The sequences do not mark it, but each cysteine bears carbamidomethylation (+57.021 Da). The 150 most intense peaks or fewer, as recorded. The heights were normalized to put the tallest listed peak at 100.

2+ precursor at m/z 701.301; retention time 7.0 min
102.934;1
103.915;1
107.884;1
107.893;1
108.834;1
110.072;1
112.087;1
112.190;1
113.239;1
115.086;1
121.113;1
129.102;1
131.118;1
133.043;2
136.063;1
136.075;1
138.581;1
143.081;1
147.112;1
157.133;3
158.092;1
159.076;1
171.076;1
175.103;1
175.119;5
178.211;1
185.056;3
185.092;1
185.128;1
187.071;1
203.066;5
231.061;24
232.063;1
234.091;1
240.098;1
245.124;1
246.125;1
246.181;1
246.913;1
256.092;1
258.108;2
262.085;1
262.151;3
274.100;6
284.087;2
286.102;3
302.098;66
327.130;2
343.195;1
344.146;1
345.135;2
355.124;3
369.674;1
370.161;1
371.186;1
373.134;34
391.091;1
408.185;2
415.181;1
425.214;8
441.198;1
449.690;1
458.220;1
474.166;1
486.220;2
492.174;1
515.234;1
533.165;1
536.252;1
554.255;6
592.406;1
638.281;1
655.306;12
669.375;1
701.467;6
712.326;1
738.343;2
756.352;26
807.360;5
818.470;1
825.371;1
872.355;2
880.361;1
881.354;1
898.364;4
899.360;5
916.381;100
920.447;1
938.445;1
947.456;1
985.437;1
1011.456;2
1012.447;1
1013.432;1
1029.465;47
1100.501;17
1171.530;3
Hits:
#1 DDAAICTTEYSR [99%]
Theoretical neutral mass: 1400.5878 Da | Intensity explained: 89% | Bonds covered: 10 of 11 | Observed mass: 1400.587 Da | Residues the ladder does not order: none
Labelled peaks: y7 = 916.381; b3 = 302.098; y8 = 1029.465; b4 = 373.134; y6 = 756.352; b2 = 231.061; y9 = 1100.501; y5 = 655.306; y3 = 425.214; a3 = 274.100; y4 = 554.255; a2 = 203.066; y7-NH3 = 899.360; y1 = 175.119; y7-H2O = 898.364; b4-H2O = 355.124; y2 = 262.151; int(AI-CO) = 157.133; y10 = 1171.530; b5 = 486.220; y6-H2O = 738.343; b3-H2O = 284.087; int(DAA) = 258.108; y3-NH3 = 408.185; imm C(cam) = 133.043; y8-H2O = 1011.456; b2 iso1 = 232.063; y2-NH3 = 245.124; int(DA) = 187.071; y6-NH3^2+ = 370.161; int(CTTE) = 492.174; int(CT) = 262.085; int(AA) = 143.081; int(DA-CO) = 159.076; y1-NH3 = 158.092; int(AI) = 185.128; int(CT-CO) = 234.091; int(AA-CO) = 115.086; y7-H2O^2+ = 449.690; y5-NH3 = 638.281; y6-H2O^2+ = 369.674; y2-NH3 iso1 = 246.125; y8^2+ = 515.234; imm R-NH3 = 112.087; imm Y = 136.075

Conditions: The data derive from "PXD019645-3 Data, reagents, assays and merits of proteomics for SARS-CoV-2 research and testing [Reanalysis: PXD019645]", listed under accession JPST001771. The sample: material: cells. Protease: trypsin. Note that the instrument was Orbitrap Fusion Lumos.